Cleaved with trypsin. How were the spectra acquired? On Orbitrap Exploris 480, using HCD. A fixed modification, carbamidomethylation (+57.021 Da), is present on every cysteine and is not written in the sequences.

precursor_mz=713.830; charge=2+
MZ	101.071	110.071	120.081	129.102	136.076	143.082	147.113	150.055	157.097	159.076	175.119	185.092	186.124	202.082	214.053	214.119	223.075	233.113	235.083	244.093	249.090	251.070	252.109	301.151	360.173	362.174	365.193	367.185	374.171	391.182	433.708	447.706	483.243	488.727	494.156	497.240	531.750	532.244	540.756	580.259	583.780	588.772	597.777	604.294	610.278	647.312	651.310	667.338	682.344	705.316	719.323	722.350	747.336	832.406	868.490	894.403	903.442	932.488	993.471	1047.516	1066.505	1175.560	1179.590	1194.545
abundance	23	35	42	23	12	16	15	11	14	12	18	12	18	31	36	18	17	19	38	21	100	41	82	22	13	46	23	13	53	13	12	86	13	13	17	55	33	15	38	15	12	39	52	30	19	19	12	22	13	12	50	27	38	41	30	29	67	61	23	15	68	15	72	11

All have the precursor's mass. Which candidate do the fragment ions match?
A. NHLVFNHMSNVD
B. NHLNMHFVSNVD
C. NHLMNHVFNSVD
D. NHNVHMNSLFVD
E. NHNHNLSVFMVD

B fits best. The b and y ions that match come to 10 for A, 15 for B, 12 for C, 6 for D and 6 for E.

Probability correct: 99%
Annotation:
- 110.071: imm(H)
- 120.081: imm(F)
- 186.124: NV-28 internal
- 202.082: SN internal
- 214.119: NV internal
- 233.113: y2
- 235.083: b2-17
- 252.109: b2
- 301.151: VSN internal
- 365.193: b3
- 374.171: b6^2+
- 447.706: b7^2+
- 488.727: b8-17^2+
- 497.240: b8^2+
- 531.750: b9-18^2+
- 532.244: b9-17^2+
- 540.756: b9^2+
- 588.772: b10-18^2+
- 597.777: b10^2+
- 610.278: b5
- 647.312: b11^2+
- 705.316: prec-17^2+
- 747.336: b6
- 894.403: b7
- 993.471: b8
- 1175.560: y10
- 1194.545: b10